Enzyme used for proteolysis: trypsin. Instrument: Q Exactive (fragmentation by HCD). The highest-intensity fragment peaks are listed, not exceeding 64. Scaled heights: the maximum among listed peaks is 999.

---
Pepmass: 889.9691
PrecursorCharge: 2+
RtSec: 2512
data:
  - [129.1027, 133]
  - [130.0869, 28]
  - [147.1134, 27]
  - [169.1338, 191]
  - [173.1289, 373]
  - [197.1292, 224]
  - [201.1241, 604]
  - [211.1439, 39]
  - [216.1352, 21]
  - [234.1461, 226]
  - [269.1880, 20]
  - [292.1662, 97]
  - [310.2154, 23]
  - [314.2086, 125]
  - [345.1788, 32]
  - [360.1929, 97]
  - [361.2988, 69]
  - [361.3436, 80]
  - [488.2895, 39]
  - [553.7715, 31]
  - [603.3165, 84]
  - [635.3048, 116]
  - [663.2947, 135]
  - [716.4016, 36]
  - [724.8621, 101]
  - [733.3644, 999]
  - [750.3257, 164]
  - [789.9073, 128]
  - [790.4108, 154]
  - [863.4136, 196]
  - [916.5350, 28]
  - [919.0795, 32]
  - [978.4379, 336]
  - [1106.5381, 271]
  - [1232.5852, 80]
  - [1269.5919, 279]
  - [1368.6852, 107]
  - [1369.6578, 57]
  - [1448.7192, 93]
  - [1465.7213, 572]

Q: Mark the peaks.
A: {"147.1134": "y1 +K", "234.1461": "y2 +S", "663.2947": "y6", "750.3257": "y7 +S", "863.4136": "y8 +L", "978.4379": "y9 +D", "1106.5381": "y10 +K", "553.7715": "y10++", "1269.5919": "y11 +Y", "635.3048": "y11++", "1465.7213": "y13 +PV", "733.3644": "y13++", "789.9073": "y14++ +L", "201.1241": "b2 +SL", "314.2086": "b3 +L", "129.1027": "y1-H2O", "130.0869": "y1-NH3", "216.1352": "y2-H2O", "345.1788": "y3-H2O", "173.1289": "a2", "169.1338": "internal-PV-CO", "197.1292": "internal-PV", "211.1439": "internal-LP", "292.1662": "internal-YK", "310.2154": "internal-LPV", "360.1929": "internal-PVY", "488.2895": "internal-PVYK", "603.3165": "internal-PVYKD", "716.4016": "internal-PVYKDL", "790.4108": "y14++ isotope"}

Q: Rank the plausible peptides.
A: SLLPVYKDLSGNEESK
P(correct): 0.99
Also possible: nothing close

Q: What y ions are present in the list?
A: y1, y2, y6, y7, y8, y9, y10, y11, y13 and y14.

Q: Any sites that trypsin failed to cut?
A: Missed cleavages: 1; C-terminal to K7.

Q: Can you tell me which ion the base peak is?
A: The peak at m/z 733.3644 is the ion y13++, which here means the last 13 residues (PVYKDLSGNEESK), charge 2+.

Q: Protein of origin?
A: PH domain-containing protein DDB_G0275795 (DDB_G0275795, Q1ZXL0), residues 39 to 54.